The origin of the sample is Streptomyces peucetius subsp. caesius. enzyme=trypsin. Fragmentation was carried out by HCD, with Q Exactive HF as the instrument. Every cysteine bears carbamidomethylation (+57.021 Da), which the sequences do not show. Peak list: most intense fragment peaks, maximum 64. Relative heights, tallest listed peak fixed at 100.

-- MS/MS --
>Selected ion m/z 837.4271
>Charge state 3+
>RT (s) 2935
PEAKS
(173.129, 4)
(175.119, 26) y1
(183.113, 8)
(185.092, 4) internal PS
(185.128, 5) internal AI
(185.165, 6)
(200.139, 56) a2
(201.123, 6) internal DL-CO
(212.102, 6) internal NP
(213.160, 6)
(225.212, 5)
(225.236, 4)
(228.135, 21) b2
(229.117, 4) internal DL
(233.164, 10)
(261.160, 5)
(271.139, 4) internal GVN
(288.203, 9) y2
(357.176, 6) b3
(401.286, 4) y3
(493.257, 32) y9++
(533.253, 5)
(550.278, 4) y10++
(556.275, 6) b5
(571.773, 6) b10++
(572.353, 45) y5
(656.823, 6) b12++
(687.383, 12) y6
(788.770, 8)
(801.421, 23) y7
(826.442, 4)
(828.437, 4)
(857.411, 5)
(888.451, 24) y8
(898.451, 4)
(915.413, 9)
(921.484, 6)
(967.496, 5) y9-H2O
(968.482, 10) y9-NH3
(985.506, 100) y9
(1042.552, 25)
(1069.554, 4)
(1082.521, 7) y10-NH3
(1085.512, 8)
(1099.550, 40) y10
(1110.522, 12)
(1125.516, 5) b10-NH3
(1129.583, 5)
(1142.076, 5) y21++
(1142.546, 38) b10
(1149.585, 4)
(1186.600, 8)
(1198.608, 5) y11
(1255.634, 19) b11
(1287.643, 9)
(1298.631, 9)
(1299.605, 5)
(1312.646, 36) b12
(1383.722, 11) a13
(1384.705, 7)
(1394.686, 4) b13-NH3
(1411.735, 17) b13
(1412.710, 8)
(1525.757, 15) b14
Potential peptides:
1. NIEQAIRDSDLGVNPSNDGNIIR | confident
Chemical formula: C103H172N34O39; Precursor error: +2.9 ppm; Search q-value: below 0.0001; Protein: Ribosome-recycling factor (frr, A0ABY6IET0); Taxon: Streptomyces peucetius; Precursor neutral mass: 2509.259 Da; Residues the ladder does not order: N1-I2, Q4-A5, I6-D10, G19-N20